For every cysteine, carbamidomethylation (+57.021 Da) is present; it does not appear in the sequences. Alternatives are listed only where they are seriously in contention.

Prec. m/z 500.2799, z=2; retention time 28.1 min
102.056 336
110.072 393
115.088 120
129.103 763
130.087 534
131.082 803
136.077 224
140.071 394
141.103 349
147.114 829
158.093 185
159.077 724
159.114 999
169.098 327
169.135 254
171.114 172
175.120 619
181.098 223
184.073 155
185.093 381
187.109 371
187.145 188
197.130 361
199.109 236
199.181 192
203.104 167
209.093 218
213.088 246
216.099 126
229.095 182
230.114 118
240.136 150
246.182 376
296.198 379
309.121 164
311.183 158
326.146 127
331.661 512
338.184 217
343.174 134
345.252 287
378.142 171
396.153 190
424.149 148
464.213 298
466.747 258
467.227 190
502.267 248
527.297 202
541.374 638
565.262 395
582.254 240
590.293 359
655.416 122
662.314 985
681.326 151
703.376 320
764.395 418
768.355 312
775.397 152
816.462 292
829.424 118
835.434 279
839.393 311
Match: ETNNPVVVK [99%]
Elemental formula: C43H74N12O15 | Mass error: +5.6 ppm | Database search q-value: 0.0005
Peak annotations:
  102.056 a1
  129.103 y1-H2O
  130.087 y1-NH3
  147.114 y1
  203.104 a2
  213.088 b2-H2O
  246.182 y2
  345.252 y3
  541.374 y5
  655.416 y6
  835.434 b8-H2O

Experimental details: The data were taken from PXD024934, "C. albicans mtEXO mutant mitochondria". The biological source of the sample is Candida albicans. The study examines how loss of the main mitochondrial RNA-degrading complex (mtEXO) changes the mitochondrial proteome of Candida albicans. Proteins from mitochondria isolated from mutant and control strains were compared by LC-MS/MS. Conditions of this sample: material: isolated mitochondria; extract: FASP trypsin digest. The proteins underwent trypsin digestion. Instrument used: LTQ Orbitrap Elite. Fragmentation used: HCD.